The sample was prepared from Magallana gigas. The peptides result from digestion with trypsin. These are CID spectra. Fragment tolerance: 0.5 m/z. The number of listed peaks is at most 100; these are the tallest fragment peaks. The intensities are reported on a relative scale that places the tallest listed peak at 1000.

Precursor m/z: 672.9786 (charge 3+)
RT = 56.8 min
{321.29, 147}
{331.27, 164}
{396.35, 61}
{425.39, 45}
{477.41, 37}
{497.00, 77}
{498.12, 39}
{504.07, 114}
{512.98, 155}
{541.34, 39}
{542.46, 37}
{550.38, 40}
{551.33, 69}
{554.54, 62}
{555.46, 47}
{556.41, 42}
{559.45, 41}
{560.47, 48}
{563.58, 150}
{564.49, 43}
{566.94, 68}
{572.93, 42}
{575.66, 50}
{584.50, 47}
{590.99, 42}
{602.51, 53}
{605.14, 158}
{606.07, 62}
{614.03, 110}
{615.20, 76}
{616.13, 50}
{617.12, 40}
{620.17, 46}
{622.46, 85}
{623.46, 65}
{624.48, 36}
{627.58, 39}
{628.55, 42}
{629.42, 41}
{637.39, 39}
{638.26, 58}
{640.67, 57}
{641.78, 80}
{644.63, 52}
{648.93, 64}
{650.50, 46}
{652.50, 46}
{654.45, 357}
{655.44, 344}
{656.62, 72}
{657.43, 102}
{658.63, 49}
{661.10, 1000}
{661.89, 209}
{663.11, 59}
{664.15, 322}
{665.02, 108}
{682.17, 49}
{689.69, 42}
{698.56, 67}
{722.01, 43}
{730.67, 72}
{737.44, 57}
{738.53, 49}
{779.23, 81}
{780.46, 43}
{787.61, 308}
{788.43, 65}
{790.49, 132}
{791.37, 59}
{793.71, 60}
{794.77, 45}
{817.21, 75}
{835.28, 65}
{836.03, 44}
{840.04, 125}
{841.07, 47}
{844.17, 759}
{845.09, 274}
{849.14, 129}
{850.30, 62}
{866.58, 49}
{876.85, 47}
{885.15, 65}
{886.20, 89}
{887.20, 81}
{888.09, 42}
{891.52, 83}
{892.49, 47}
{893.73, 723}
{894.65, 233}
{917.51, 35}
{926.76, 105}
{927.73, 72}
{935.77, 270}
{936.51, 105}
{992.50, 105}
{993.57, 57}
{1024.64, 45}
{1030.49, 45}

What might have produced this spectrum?
C(cam)AVLNEQTHNLDSVDC(pam)K, probability 0.90

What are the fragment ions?
* 321.29 = y2
* 331.27 = b3
* 622.46 = y5
* 737.44 = y6
* 787.61 = y13²⁺
* 840.04 = b15-H2O²⁺
* 844.17 = y14²⁺
* 849.14 = b15²⁺
* 893.73 = y15²⁺
* 935.77 = b16²⁺

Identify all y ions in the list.
y2, y5, y6, y13, y14 and y15.

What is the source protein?
DZIP3-like HEPN domain-containing protein (A0A8W8JSV1), residues 94 to 110; number of other genes with the same peptide: 3.